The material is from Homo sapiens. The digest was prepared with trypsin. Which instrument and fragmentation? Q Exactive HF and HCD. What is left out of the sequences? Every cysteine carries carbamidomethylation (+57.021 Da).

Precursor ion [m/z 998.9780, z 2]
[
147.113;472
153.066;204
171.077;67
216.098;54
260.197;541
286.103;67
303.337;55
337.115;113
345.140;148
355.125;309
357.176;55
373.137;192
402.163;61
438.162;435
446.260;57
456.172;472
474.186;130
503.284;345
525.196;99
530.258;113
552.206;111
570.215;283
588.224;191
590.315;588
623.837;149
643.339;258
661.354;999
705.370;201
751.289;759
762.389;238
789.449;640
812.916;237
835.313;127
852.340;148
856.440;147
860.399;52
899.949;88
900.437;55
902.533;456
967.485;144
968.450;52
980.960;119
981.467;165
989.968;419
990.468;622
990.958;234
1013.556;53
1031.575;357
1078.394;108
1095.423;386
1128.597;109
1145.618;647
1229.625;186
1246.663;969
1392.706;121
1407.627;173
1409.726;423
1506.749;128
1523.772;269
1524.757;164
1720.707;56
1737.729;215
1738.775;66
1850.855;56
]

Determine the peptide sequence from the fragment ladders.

Neutral mass 1995.941 Da (precursor m/z 998.9780, 2+).

y series, read from the C-terminus, beginning at water plus a proton (19.018):
y1 147.113: +128.095 = K
y2 260.197: +113.084 = L/I
y? 446.260: +186.063 = a mass that would fit W, or A + D, or E + G
y? 503.284: +57.024 = G
y? 590.315: +87.031 = S
y? 661.354: +71.039 = A
y? 789.449: +128.095 = K
y? 902.533: +113.084 = L/I
y? 1031.575: +129.042 = E
y? 1145.618: +114.043 = N
y? 1246.663: +101.045 = T
y? 1409.726: +163.063 = Y
y? 1523.772: +114.046 = N
Remainder from the last y ion to MH+: 473.18 = a gap, left open

b-ion series, N-terminus onward, starting at 1.007 (a proton):
b? 286.103: +285.096 = a gap, left open
b? 373.137: +87.034 = S
b? 474.186: +101.049 = T
b? 588.224: +114.038 = N
b? 751.289: +163.065 = Y
b? 852.340: +101.051 = T
b? 1095.423: +243.083 = a mass that would fit D + Q, or E + N, or G + W
b? 1407.627: +312.204 = possibly R + R

Partial sequence: [285.096]STNYTNELKASG[186.063]LK. Mass does not tell L from I, so L stands for either.

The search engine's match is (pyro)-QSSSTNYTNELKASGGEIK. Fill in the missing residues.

Gap 285.096 -> (pyro)-QSS (285.096)
Gap 186.063 -> GE (186.064)
Total: 1995.939 Da calculated, 1995.941 Da from the precursor.

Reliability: 99%
Annotation: y1+ = 147.113 | y2+ = 260.197 | y4+ = 446.260 | y5+ = 503.284 | y6+ = 590.315 | y7+ = 661.354 | y8+ = 789.449 | y9+ = 902.533 | y10+ = 1031.575 | y11+ = 1145.618 | y12+ = 1246.663 | y12++ = 623.837 | y13+ = 1409.726 | y13++ = 705.370 | y14+ = 1523.772 | y14++ = 762.389 | y15++ = 812.916 | y16++ = 856.440 | y17++ = 899.949 | b3+ = 286.103 | b4+ = 373.137 | b5+ = 474.186 | b6+ = 588.224 | b7+ = 751.289 | b8+ = 852.340 | b10+ = 1095.423 | b13+ = 1407.627 | b18+ = 1850.855 | y7-H2O+ = 643.339 | y10-H2O+ = 1013.556 | y11-NH3+ = 1128.597 | y12-NH3+ = 1229.625 | y13-NH3+ = 1392.706 | y14-NH3+ = 1506.749 | b4-H2O+ = 355.125 | b5-H2O+ = 456.172 | b6-H2O+ = 570.215 | b8-NH3+ = 835.313 | b10-NH3+ = 1078.394 | a2+ = 171.077 | a4+ = 345.140 | p-H2O++ = 989.968 | p-NH3++ = 990.468 | internal TN = 216.098 | internal NEL = 357.176